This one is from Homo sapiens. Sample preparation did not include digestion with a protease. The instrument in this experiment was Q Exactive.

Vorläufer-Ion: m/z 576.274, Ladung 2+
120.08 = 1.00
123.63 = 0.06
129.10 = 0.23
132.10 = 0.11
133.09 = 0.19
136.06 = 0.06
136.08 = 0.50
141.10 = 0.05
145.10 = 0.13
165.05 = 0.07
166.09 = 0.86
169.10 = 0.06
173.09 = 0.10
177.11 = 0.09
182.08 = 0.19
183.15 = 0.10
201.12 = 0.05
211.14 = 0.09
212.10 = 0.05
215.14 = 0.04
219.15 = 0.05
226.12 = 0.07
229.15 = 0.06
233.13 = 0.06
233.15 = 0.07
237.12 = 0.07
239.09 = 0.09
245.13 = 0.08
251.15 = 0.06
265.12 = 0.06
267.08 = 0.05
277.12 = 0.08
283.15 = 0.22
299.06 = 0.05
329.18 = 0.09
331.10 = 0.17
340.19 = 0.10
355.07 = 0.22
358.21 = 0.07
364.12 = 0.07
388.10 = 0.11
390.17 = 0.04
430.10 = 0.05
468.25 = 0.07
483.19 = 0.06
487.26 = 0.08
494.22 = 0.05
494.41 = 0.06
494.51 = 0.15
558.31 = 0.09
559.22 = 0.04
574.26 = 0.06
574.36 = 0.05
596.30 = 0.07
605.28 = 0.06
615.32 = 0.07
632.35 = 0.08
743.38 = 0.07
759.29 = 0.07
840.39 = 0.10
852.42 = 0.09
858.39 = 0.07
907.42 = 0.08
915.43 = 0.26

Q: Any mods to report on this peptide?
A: No.

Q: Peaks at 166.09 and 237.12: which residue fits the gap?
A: The two peaks differ by 71.03; this matches alanine (A), residue mass 71.04.

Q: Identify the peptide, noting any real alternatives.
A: FPIEQQDGAF
Confidence: 99%

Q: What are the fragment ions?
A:
y1 166.09
y2 237.12
b2 245.13
int(PIE) 340.19
b3 358.21
int(PIEQ) 468.25
b4 487.26
int(PIEQQ) 596.30
b5 615.32
b6 743.38
b7-H2O 840.39
b7 858.39
y8 907.42
b8 915.43